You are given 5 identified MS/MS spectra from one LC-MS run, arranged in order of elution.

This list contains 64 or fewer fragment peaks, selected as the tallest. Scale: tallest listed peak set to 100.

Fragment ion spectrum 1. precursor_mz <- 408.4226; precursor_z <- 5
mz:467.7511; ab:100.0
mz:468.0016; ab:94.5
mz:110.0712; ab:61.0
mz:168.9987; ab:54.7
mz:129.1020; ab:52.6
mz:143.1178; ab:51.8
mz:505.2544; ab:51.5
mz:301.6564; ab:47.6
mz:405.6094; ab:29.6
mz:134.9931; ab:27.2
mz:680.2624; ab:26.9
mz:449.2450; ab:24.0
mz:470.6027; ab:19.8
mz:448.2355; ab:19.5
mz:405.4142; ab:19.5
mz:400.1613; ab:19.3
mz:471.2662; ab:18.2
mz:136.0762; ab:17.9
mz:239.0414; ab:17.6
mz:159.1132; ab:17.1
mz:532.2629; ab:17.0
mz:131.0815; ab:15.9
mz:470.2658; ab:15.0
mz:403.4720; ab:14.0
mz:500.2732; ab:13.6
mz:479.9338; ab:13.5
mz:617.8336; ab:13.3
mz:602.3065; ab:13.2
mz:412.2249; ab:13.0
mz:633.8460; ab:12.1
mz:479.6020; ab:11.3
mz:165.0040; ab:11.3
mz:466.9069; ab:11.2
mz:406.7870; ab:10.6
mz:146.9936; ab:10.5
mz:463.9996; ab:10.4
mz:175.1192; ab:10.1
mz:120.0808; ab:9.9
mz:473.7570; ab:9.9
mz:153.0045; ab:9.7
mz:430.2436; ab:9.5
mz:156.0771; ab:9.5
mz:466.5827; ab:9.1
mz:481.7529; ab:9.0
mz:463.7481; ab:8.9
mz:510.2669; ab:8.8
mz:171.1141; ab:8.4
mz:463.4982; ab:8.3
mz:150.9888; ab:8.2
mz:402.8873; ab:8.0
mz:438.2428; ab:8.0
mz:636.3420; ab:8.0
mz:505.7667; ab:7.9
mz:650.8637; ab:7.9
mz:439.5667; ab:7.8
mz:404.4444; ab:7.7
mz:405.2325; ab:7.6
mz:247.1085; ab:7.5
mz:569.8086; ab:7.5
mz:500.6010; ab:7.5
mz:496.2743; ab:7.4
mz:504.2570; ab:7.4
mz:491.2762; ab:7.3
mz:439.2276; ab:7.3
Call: GLARKDYPKNRHPGWSR
Estimated probability: 0.90
Protein match: SPRY domain-containing protein 3 (SPRYD3, Q8NCJ5)
Neutral mass: 2037.077 Da
Annotation:
mz:467.7511; ab:100.0; annotation:unknown
mz:468.0016; ab:94.5; annotation:unknown
mz:110.0712; ab:61.0; annotation:immonium H
mz:168.9987; ab:54.7; annotation:unknown
mz:129.1020; ab:52.6; annotation:unknown
mz:143.1178; ab:51.8; annotation:a2
mz:505.2544; ab:51.5; annotation:y4
mz:301.6564; ab:47.6; annotation:y5++
mz:405.6094; ab:29.6; annotation:unknown
mz:134.9931; ab:27.2; annotation:unknown
mz:680.2624; ab:26.9; annotation:unknown
mz:449.2450; ab:24.0; annotation:unknown
mz:470.6027; ab:19.8; annotation:unknown
mz:448.2355; ab:19.5; annotation:y3
mz:405.4142; ab:19.5; annotation:unknown
mz:400.1613; ab:19.3; annotation:unknown
mz:471.2662; ab:18.2; annotation:int ARKD
mz:136.0762; ab:17.9; annotation:immonium Y
mz:239.0414; ab:17.6; annotation:unknown
mz:159.1132; ab:17.1; annotation:unknown
mz:532.2629; ab:17.0; annotation:unknown
mz:131.0815; ab:15.9; annotation:unknown
mz:470.2658; ab:15.0; annotation:unknown
mz:403.4720; ab:14.0; annotation:unknown
mz:500.2732; ab:13.6; annotation:unknown
mz:479.9338; ab:13.5; annotation:b12+++ 13C
mz:617.8336; ab:13.3; annotation:y10++
mz:602.3065; ab:13.2; annotation:y5
mz:412.2249; ab:13.0; annotation:y10+++
mz:633.8460; ab:12.1; annotation:unknown
mz:479.6020; ab:11.3; annotation:b12+++
mz:165.0040; ab:11.3; annotation:unknown
mz:466.9069; ab:11.2; annotation:unknown
mz:406.7870; ab:10.6; annotation:unknown
mz:146.9936; ab:10.5; annotation:unknown
mz:463.9996; ab:10.4; annotation:unknown
mz:175.1192; ab:10.1; annotation:y1
mz:120.0808; ab:9.9; annotation:unknown
mz:473.7570; ab:9.9; annotation:unknown
mz:153.0045; ab:9.7; annotation:unknown
mz:430.2436; ab:9.5; annotation:unknown
mz:156.0771; ab:9.5; annotation:unknown
mz:466.5827; ab:9.1; annotation:y11+++
mz:481.7529; ab:9.0; annotation:unknown
mz:463.7481; ab:8.9; annotation:unknown
mz:510.2669; ab:8.8; annotation:unknown
mz:171.1141; ab:8.4; annotation:b2
mz:463.4982; ab:8.3; annotation:unknown
mz:150.9888; ab:8.2; annotation:unknown
mz:402.8873; ab:8.0; annotation:unknown
mz:438.2428; ab:8.0; annotation:unknown
mz:636.3420; ab:8.0; annotation:unknown
mz:505.7667; ab:7.9; annotation:unknown
mz:650.8637; ab:7.9; annotation:unknown
mz:439.5667; ab:7.8; annotation:unknown
mz:404.4444; ab:7.7; annotation:unknown
mz:405.2325; ab:7.6; annotation:unknown
mz:247.1085; ab:7.5; annotation:unknown
mz:569.8086; ab:7.5; annotation:unknown
mz:500.6010; ab:7.5; annotation:unknown
mz:496.2743; ab:7.4; annotation:unknown
mz:504.2570; ab:7.4; annotation:unknown
mz:491.2762; ab:7.3; annotation:unknown
mz:439.2276; ab:7.3; annotation:y7-H2O++

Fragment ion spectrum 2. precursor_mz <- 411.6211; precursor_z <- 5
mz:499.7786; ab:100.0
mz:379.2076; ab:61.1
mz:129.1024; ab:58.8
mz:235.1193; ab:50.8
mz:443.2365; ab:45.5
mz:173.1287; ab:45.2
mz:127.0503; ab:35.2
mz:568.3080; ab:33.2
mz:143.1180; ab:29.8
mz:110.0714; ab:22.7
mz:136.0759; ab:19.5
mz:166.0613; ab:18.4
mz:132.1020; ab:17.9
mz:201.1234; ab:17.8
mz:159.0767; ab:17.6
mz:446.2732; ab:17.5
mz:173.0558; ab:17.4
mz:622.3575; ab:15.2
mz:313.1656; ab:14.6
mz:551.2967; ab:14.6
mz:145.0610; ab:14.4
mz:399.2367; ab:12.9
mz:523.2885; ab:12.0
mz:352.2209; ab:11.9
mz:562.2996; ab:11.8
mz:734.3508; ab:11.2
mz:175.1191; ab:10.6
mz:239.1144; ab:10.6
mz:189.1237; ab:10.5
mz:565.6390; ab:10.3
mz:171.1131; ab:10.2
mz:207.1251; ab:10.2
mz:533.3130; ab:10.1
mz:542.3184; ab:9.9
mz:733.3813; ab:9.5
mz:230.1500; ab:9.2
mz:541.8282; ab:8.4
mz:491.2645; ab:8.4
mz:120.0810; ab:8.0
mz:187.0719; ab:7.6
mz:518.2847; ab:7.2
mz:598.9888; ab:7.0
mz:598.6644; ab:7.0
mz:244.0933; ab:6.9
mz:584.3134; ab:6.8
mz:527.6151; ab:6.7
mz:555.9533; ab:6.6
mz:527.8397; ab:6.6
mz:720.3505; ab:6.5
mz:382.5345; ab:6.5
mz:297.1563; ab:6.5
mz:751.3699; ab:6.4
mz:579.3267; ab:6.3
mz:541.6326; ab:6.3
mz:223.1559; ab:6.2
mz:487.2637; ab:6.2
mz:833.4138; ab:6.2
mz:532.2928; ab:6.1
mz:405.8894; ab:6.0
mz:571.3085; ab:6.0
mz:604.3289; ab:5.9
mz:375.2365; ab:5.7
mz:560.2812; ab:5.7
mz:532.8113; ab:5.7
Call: GDAVTKAAKQPHVGDYRQL
Estimated probability: 0.90
Protein match: Proteasome activator complex subunit 1 (PSME1, Q06323)
Neutral mass: 2053.069 Da
Annotation:
mz:499.7786; ab:100.0; annotation:unknown
mz:379.2076; ab:61.1; annotation:unknown
mz:129.1024; ab:58.8; annotation:unknown
mz:235.1193; ab:50.8; annotation:unknown
mz:443.2365; ab:45.5; annotation:unknown
mz:173.1287; ab:45.2; annotation:unknown
mz:127.0503; ab:35.2; annotation:unknown
mz:568.3080; ab:33.2; annotation:unknown
mz:143.1180; ab:29.8; annotation:unknown
mz:110.0714; ab:22.7; annotation:immonium H
mz:136.0759; ab:19.5; annotation:immonium Y
mz:166.0613; ab:18.4; annotation:unknown
mz:132.1020; ab:17.9; annotation:y1
mz:201.1234; ab:17.8; annotation:unknown
mz:159.0767; ab:17.6; annotation:unknown
mz:446.2732; ab:17.5; annotation:unknown
mz:173.0558; ab:17.4; annotation:b2
mz:622.3575; ab:15.2; annotation:unknown
mz:313.1656; ab:14.6; annotation:b7-H2O++
mz:551.2967; ab:14.6; annotation:unknown
mz:145.0610; ab:14.4; annotation:a2
mz:399.2367; ab:12.9; annotation:y3-NH3
mz:523.2885; ab:12.0; annotation:unknown
mz:352.2209; ab:11.9; annotation:unknown
mz:562.2996; ab:11.8; annotation:y4-NH3
mz:734.3508; ab:11.2; annotation:y6-NH3
mz:175.1191; ab:10.6; annotation:unknown
mz:239.1144; ab:10.6; annotation:unknown
mz:189.1237; ab:10.5; annotation:unknown
mz:565.6390; ab:10.3; annotation:unknown
mz:171.1131; ab:10.2; annotation:unknown
mz:207.1251; ab:10.2; annotation:unknown
mz:533.3130; ab:10.1; annotation:unknown
mz:542.3184; ab:9.9; annotation:unknown
mz:733.3813; ab:9.5; annotation:y13-NH3++
mz:230.1500; ab:9.2; annotation:unknown
mz:541.8282; ab:8.4; annotation:unknown
mz:491.2645; ab:8.4; annotation:unknown
mz:120.0810; ab:8.0; annotation:unknown
mz:187.0719; ab:7.6; annotation:unknown
mz:518.2847; ab:7.2; annotation:unknown
mz:598.9888; ab:7.0; annotation:b17+++
mz:598.6644; ab:7.0; annotation:unknown
mz:244.0933; ab:6.9; annotation:b3
mz:584.3134; ab:6.8; annotation:unknown
mz:527.6151; ab:6.7; annotation:unknown
mz:555.9533; ab:6.6; annotation:unknown
mz:527.8397; ab:6.6; annotation:unknown
mz:720.3505; ab:6.5; annotation:unknown
mz:382.5345; ab:6.5; annotation:unknown
mz:297.1563; ab:6.5; annotation:unknown
mz:751.3699; ab:6.4; annotation:y6
mz:579.3267; ab:6.3; annotation:y4
mz:541.6326; ab:6.3; annotation:unknown
mz:223.1559; ab:6.2; annotation:unknown
mz:487.2637; ab:6.2; annotation:unknown
mz:833.4138; ab:6.2; annotation:y7-NH3
mz:532.2928; ab:6.1; annotation:unknown
mz:405.8894; ab:6.0; annotation:unknown
mz:571.3085; ab:6.0; annotation:y15+++
mz:604.3289; ab:5.9; annotation:y16+++
mz:375.2365; ab:5.7; annotation:unknown
mz:560.2812; ab:5.7; annotation:unknown
mz:532.8113; ab:5.7; annotation:unknown

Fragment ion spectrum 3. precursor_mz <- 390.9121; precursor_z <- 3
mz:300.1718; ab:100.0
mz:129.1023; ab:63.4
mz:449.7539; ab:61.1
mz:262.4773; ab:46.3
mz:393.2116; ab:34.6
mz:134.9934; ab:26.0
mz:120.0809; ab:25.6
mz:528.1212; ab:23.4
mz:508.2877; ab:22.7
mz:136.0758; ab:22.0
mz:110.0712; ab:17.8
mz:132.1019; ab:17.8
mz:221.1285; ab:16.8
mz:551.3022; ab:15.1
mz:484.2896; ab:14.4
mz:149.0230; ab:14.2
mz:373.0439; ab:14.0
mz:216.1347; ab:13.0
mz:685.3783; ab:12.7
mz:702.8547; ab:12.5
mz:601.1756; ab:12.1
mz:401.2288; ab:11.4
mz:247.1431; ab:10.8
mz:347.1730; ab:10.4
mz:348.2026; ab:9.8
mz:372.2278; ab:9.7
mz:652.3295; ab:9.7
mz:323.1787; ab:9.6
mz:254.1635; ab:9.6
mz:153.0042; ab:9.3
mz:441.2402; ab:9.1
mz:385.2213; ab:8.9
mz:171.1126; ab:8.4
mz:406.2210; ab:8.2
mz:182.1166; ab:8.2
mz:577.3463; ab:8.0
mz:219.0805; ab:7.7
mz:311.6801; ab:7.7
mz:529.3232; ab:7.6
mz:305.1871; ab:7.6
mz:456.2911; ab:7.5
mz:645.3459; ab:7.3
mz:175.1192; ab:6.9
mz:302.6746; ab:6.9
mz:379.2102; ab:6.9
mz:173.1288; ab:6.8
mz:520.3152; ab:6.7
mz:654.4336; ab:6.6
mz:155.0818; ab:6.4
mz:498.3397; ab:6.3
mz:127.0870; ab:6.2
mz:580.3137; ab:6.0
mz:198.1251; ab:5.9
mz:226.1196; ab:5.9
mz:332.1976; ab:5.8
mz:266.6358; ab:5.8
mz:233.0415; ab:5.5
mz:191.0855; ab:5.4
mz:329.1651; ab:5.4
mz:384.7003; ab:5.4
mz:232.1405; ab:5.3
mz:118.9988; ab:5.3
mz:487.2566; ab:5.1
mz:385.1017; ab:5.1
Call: RDIVKEVAKI
Estimated probability: 0.85
Protein match: Proteasome subunit alpha type-3 (PSMA3, P25788)
Neutral mass: 1169.714 Da
Annotation:
mz:300.1718; ab:100.0; annotation:unknown
mz:129.1023; ab:63.4; annotation:unknown
mz:449.7539; ab:61.1; annotation:unknown
mz:262.4773; ab:46.3; annotation:unknown
mz:393.2116; ab:34.6; annotation:unknown
mz:134.9934; ab:26.0; annotation:unknown
mz:120.0809; ab:25.6; annotation:unknown
mz:528.1212; ab:23.4; annotation:unknown
mz:508.2877; ab:22.7; annotation:unknown
mz:136.0758; ab:22.0; annotation:unknown
mz:110.0712; ab:17.8; annotation:unknown
mz:132.1019; ab:17.8; annotation:y1
mz:221.1285; ab:16.8; annotation:unknown
mz:551.3022; ab:15.1; annotation:unknown
mz:484.2896; ab:14.4; annotation:b4
mz:149.0230; ab:14.2; annotation:unknown
mz:373.0439; ab:14.0; annotation:unknown
mz:216.1347; ab:13.0; annotation:unknown
mz:685.3783; ab:12.7; annotation:unknown
mz:702.8547; ab:12.5; annotation:unknown
mz:601.1756; ab:12.1; annotation:unknown
mz:401.2288; ab:11.4; annotation:unknown
mz:247.1431; ab:10.8; annotation:unknown
mz:347.1730; ab:10.4; annotation:unknown
mz:348.2026; ab:9.8; annotation:unknown
mz:372.2278; ab:9.7; annotation:unknown
mz:652.3295; ab:9.7; annotation:unknown
mz:323.1787; ab:9.6; annotation:unknown
mz:254.1635; ab:9.6; annotation:unknown
mz:153.0042; ab:9.3; annotation:unknown
mz:441.2402; ab:9.1; annotation:unknown
mz:385.2213; ab:8.9; annotation:b3
mz:171.1126; ab:8.4; annotation:unknown
mz:406.2210; ab:8.2; annotation:unknown
mz:182.1166; ab:8.2; annotation:unknown
mz:577.3463; ab:8.0; annotation:unknown
mz:219.0805; ab:7.7; annotation:unknown
mz:311.6801; ab:7.7; annotation:unknown
mz:529.3232; ab:7.6; annotation:unknown
mz:305.1871; ab:7.6; annotation:unknown
mz:456.2911; ab:7.5; annotation:a4
mz:645.3459; ab:7.3; annotation:unknown
mz:175.1192; ab:6.9; annotation:unknown
mz:302.6746; ab:6.9; annotation:unknown
mz:379.2102; ab:6.9; annotation:unknown
mz:173.1288; ab:6.8; annotation:unknown
mz:520.3152; ab:6.7; annotation:b9++
mz:654.4336; ab:6.6; annotation:unknown
mz:155.0818; ab:6.4; annotation:unknown
mz:498.3397; ab:6.3; annotation:unknown
mz:127.0870; ab:6.2; annotation:unknown
mz:580.3137; ab:6.0; annotation:unknown
mz:198.1251; ab:5.9; annotation:unknown
mz:226.1196; ab:5.9; annotation:unknown
mz:332.1976; ab:5.8; annotation:unknown
mz:266.6358; ab:5.8; annotation:unknown
mz:233.0415; ab:5.5; annotation:unknown
mz:191.0855; ab:5.4; annotation:unknown
mz:329.1651; ab:5.4; annotation:unknown
mz:384.7003; ab:5.4; annotation:unknown
mz:232.1405; ab:5.3; annotation:unknown
mz:118.9988; ab:5.3; annotation:unknown
mz:487.2566; ab:5.1; annotation:unknown
mz:385.1017; ab:5.1; annotation:unknown

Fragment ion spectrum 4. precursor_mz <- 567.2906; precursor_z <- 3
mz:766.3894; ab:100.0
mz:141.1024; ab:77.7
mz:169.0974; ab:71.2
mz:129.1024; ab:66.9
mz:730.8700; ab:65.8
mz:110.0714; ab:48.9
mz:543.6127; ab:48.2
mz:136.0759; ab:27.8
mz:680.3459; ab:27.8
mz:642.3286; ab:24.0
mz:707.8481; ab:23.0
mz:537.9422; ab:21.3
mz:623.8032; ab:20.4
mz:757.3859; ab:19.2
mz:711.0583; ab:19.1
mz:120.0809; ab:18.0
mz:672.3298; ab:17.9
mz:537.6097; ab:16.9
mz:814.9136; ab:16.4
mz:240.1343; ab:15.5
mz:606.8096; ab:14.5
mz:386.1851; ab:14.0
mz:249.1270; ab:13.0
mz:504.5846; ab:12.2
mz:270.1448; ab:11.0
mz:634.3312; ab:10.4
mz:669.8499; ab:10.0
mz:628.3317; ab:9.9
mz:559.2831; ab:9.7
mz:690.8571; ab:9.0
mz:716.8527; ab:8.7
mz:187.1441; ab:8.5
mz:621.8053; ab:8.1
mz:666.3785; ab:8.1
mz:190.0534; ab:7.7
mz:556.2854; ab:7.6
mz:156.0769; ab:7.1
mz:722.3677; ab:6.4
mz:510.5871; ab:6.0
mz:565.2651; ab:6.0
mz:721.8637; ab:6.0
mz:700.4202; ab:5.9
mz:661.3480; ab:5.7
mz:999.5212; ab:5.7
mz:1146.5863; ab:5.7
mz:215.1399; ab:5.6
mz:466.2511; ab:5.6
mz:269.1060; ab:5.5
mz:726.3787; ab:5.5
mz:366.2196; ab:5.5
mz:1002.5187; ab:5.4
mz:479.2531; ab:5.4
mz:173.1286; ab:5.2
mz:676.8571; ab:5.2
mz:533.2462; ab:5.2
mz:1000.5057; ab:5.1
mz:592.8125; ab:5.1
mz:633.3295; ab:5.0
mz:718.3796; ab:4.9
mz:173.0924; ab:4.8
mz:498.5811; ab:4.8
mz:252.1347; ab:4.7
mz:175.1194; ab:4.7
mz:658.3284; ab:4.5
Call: APATLEADRGGKFHMV
Estimated probability: 0.99
Protein match: Activator of 90 kDa heat shock protein ATPase homolog 1 (AHSA1, O95433)
Neutral mass: 1698.850 Da
Annotation:
mz:766.3894; ab:100.0; annotation:y14++
mz:141.1024; ab:77.7; annotation:a2
mz:169.0974; ab:71.2; annotation:b2
mz:129.1024; ab:66.9; annotation:unknown
mz:730.8700; ab:65.8; annotation:y13++
mz:110.0714; ab:48.9; annotation:immonium H
mz:543.6127; ab:48.2; annotation:y15+++
mz:136.0759; ab:27.8; annotation:unknown
mz:680.3459; ab:27.8; annotation:y12++
mz:642.3286; ab:24.0; annotation:unknown
mz:707.8481; ab:23.0; annotation:unknown
mz:537.9422; ab:21.3; annotation:unknown
mz:623.8032; ab:20.4; annotation:y11++
mz:757.3859; ab:19.2; annotation:y14-H2O++
mz:711.0583; ab:19.1; annotation:unknown
mz:120.0809; ab:18.0; annotation:immonium F
mz:672.3298; ab:17.9; annotation:unknown
mz:537.6097; ab:16.9; annotation:unknown
mz:814.9136; ab:16.4; annotation:y15++
mz:240.1343; ab:15.5; annotation:b3
mz:606.8096; ab:14.5; annotation:unknown
mz:386.1851; ab:14.0; annotation:y3
mz:249.1270; ab:13.0; annotation:y2
mz:504.5846; ab:12.2; annotation:unknown
mz:270.1448; ab:11.0; annotation:int PAT
mz:634.3312; ab:10.4; annotation:unknown
mz:669.8499; ab:10.0; annotation:unknown
mz:628.3317; ab:9.9; annotation:unknown
mz:559.2831; ab:9.7; annotation:y10++
mz:690.8571; ab:9.0; annotation:unknown
mz:716.8527; ab:8.7; annotation:unknown
mz:187.1441; ab:8.5; annotation:int TL-CO
mz:621.8053; ab:8.1; annotation:unknown
mz:666.3785; ab:8.1; annotation:unknown
mz:190.0534; ab:7.7; annotation:unknown
mz:556.2854; ab:7.6; annotation:unknown
mz:156.0769; ab:7.1; annotation:unknown
mz:722.3677; ab:6.4; annotation:y13-H2O++ 13C
mz:510.5871; ab:6.0; annotation:unknown
mz:565.2651; ab:6.0; annotation:unknown
mz:721.8637; ab:6.0; annotation:y13-H2O++
mz:700.4202; ab:5.9; annotation:unknown
mz:661.3480; ab:5.7; annotation:y5
mz:999.5212; ab:5.7; annotation:unknown
mz:1146.5863; ab:5.7; annotation:unknown
mz:215.1399; ab:5.6; annotation:int TL
mz:466.2511; ab:5.6; annotation:y8++
mz:269.1060; ab:5.5; annotation:int HM
mz:726.3787; ab:5.5; annotation:b14++
mz:366.2196; ab:5.5; annotation:unknown
mz:1002.5187; ab:5.4; annotation:unknown
mz:479.2531; ab:5.4; annotation:unknown
mz:173.1286; ab:5.2; annotation:unknown
mz:676.8571; ab:5.2; annotation:unknown
mz:533.2462; ab:5.2; annotation:unknown
mz:1000.5057; ab:5.1; annotation:unknown
mz:592.8125; ab:5.1; annotation:unknown
mz:633.3295; ab:5.0; annotation:unknown
mz:718.3796; ab:4.9; annotation:unknown
mz:173.0924; ab:4.8; annotation:int AT
mz:498.5811; ab:4.8; annotation:unknown
mz:252.1347; ab:4.7; annotation:int PAT-H2O
mz:175.1194; ab:4.7; annotation:unknown
mz:658.3284; ab:4.5; annotation:unknown

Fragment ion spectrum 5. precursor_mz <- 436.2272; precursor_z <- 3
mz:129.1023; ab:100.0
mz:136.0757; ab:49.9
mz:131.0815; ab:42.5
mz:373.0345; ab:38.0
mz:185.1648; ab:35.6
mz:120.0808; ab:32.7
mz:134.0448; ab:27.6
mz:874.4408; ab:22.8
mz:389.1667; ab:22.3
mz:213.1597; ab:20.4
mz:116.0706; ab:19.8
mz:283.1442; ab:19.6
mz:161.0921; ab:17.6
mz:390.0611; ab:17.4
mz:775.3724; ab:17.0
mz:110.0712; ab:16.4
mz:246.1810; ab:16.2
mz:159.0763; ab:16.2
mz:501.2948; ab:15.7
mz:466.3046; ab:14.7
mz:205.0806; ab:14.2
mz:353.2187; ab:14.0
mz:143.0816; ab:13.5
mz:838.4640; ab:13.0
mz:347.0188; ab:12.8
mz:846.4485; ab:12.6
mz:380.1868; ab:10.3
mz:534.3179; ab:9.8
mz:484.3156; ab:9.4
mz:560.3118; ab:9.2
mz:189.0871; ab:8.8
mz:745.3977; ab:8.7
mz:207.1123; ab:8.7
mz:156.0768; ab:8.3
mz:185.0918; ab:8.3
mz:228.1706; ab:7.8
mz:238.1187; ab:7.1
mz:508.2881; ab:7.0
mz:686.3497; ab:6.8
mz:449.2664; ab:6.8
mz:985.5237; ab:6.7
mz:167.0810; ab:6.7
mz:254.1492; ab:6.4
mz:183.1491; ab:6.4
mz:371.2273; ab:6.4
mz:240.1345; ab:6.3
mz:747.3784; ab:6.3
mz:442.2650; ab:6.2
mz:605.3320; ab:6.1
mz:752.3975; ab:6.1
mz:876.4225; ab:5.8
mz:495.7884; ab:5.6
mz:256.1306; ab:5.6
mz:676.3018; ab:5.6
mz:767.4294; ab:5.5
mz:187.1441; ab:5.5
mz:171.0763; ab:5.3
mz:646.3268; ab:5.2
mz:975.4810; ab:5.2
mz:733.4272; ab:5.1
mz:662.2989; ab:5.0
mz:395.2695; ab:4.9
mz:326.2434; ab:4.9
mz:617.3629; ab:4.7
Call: SAYFAEKLYKS
Estimated probability: 0.90
Protein match: Annexin A4 (ANXA4, P09525)
Neutral mass: 1305.660 Da
Annotation:
mz:129.1023; ab:100.0; annotation:unknown
mz:136.0757; ab:49.9; annotation:immonium Y
mz:131.0815; ab:42.5; annotation:a2
mz:373.0345; ab:38.0; annotation:unknown
mz:185.1648; ab:35.6; annotation:unknown
mz:120.0808; ab:32.7; annotation:immonium F
mz:134.0448; ab:27.6; annotation:unknown
mz:874.4408; ab:22.8; annotation:unknown
mz:389.1667; ab:22.3; annotation:unknown
mz:213.1597; ab:20.4; annotation:unknown
mz:116.0706; ab:19.8; annotation:unknown
mz:283.1442; ab:19.6; annotation:unknown
mz:161.0921; ab:17.6; annotation:unknown
mz:390.0611; ab:17.4; annotation:unknown
mz:775.3724; ab:17.0; annotation:unknown
mz:110.0712; ab:16.4; annotation:unknown
mz:246.1810; ab:16.2; annotation:unknown
mz:159.0763; ab:16.2; annotation:b2
mz:501.2948; ab:15.7; annotation:unknown
mz:466.3046; ab:14.7; annotation:unknown
mz:205.0806; ab:14.2; annotation:unknown
mz:353.2187; ab:14.0; annotation:unknown
mz:143.0816; ab:13.5; annotation:unknown
mz:838.4640; ab:13.0; annotation:y7
mz:347.0188; ab:12.8; annotation:unknown
mz:846.4485; ab:12.6; annotation:unknown
mz:380.1868; ab:10.3; annotation:y3-NH3
mz:534.3179; ab:9.8; annotation:unknown
mz:484.3156; ab:9.4; annotation:unknown
mz:560.3118; ab:9.2; annotation:unknown
mz:189.0871; ab:8.8; annotation:unknown
mz:745.3977; ab:8.7; annotation:unknown
mz:207.1123; ab:8.7; annotation:unknown
mz:156.0768; ab:8.3; annotation:unknown
mz:185.0918; ab:8.3; annotation:unknown
mz:228.1706; ab:7.8; annotation:unknown
mz:238.1187; ab:7.1; annotation:unknown
mz:508.2881; ab:7.0; annotation:unknown
mz:686.3497; ab:6.8; annotation:unknown
mz:449.2664; ab:6.8; annotation:unknown
mz:985.5237; ab:6.7; annotation:y8
mz:167.0810; ab:6.7; annotation:unknown
mz:254.1492; ab:6.4; annotation:unknown
mz:183.1491; ab:6.4; annotation:unknown
mz:371.2273; ab:6.4; annotation:unknown
mz:240.1345; ab:6.3; annotation:unknown
mz:747.3784; ab:6.3; annotation:unknown
mz:442.2650; ab:6.2; annotation:unknown
mz:605.3320; ab:6.1; annotation:unknown
mz:752.3975; ab:6.1; annotation:unknown
mz:876.4225; ab:5.8; annotation:unknown
mz:495.7884; ab:5.6; annotation:unknown
mz:256.1306; ab:5.6; annotation:unknown
mz:676.3018; ab:5.6; annotation:unknown
mz:767.4294; ab:5.5; annotation:y6
mz:187.1441; ab:5.5; annotation:unknown
mz:171.0763; ab:5.3; annotation:unknown
mz:646.3268; ab:5.2; annotation:unknown
mz:975.4810; ab:5.2; annotation:unknown
mz:733.4272; ab:5.1; annotation:unknown
mz:662.2989; ab:5.0; annotation:unknown
mz:395.2695; ab:4.9; annotation:unknown
mz:326.2434; ab:4.9; annotation:unknown
mz:617.3629; ab:4.7; annotation:unknown

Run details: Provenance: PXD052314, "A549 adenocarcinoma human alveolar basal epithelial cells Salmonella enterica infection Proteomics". The study's record names Escherichia coli and Homo sapiens. The study asks whether proteasome-derived peptides act as antimicrobial defense peptides and how proteasome composition changes during bacterial infection. A549 lung epithelial cells were infected with Salmonella enterica for 1 or 4 hours in triplicate and analysed by whole-cell shotgun proteomics, peptidomics of proteasome-derived peptides (MAPP) and proteasome pull-down proteomics. Recorded for this sample: strain: A549; material: cells. No digest: the peptides were measured without adding a protease. Acquisition: HCD on Orbitrap Exploris 480.